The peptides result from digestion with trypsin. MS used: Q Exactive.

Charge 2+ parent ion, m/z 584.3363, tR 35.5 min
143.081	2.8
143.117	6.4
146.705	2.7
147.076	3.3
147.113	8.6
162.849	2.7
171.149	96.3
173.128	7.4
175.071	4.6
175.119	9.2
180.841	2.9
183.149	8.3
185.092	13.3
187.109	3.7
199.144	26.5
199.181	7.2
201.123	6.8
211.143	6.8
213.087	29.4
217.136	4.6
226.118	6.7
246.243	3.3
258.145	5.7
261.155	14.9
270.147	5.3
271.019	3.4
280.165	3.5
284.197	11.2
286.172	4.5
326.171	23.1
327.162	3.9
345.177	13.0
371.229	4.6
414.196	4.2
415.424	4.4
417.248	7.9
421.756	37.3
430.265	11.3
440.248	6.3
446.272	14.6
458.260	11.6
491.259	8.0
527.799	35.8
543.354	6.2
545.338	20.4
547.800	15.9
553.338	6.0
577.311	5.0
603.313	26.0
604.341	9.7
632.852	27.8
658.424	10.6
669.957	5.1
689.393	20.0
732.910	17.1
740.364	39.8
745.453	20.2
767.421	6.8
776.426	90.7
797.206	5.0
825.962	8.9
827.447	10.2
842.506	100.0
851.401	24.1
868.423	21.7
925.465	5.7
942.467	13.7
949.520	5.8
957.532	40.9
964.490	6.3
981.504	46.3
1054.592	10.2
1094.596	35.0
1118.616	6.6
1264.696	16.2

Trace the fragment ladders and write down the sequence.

The precursor at m/z 584.3363, charge 2+, has a neutral mass of 1166.658 Da.

Starting from water plus a proton (19.018), the y series reads from the C-terminus:
y1 175.119: +156.101 = R
y 446.272: +271.153 = a stretch of undetermined residues
y 545.338: +99.066 = V
y 658.424: +113.086 = L/I
y 745.453: +87.029 = S
y 842.506: +97.053 = P
y 957.532: +115.026 = D
y 1054.592: +97.060 = P
Final y -> MH+: 113.07 = L/I

b series from the N-terminal end, starting value H+ (1.007):
b2 211.143: +210.136 = a gap (could be L/I + P, in either order)
b3 326.171: +115.028 = D

These steps get as far as LPDPSLV[gap 271.153]R, leaving the gaps open. L = Leu or Ile.

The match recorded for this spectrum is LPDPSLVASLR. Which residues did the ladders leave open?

271.153 = ASL (calculated 271.153)
Total: 1166.666 Da calculated, 1166.658 Da from the precursor.

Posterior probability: 90%
Peaks accounted for: y8 842.506 | y9 957.532 | y8^2 421.756 | y10^2 527.799 | b3 326.171 | y5 545.338 | y7 745.453 | y4 446.272 | internal LVA 284.197 | y6 658.424 | y10 1054.592 | y1 175.119 | a2 183.149 | b2 211.143 | internal VAS 258.145 | internal SLVA 371.229